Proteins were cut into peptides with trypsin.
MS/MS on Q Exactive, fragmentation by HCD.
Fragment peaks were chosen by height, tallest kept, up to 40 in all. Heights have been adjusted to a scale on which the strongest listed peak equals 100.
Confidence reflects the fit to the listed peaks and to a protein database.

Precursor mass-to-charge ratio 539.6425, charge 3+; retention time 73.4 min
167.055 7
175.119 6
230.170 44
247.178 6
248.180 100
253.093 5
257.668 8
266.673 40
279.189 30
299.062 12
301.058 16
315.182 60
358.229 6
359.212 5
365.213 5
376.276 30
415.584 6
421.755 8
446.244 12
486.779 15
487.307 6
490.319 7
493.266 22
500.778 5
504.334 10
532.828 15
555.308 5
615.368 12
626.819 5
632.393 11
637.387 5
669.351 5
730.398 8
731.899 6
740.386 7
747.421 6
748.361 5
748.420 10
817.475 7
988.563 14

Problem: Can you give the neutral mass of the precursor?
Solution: In daltons, 1615.906, from (m/z − 1.00728) × 3.

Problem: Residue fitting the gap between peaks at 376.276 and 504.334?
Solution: Taking the difference yields 128.058, in agreement with glutamine (Q), residue mass 128.059.

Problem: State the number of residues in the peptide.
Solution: 10 residues.

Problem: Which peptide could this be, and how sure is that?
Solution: [TMT6plex]-QRN[Deamidated]GALDQQK[TMT6plex] [0.99]

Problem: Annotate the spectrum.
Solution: intact tag = 230.170, b2^2 = 257.668, b3^2 = 315.182, b1 = 358.229, y1 = 376.276, y5-H2O^2 = 421.755, y2-NH3 = 487.307, b7^2 = 493.266, y2 = 504.334, y3-NH3 = 615.368, y3 = 632.393, b4-NH3 = 669.351, y4-NH3 = 730.398, b5-NH3 = 740.386, y4 = 747.421, y7 = 988.563

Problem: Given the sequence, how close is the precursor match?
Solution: The m/z calculates to 539.6422, so the error is +0.6 ppm.

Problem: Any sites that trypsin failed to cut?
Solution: Yes; the enzyme missed 1, after R2.

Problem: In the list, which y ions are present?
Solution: y1, y2, y3, y4 and y7.

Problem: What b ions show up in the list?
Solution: b1, b2, b3 and b7.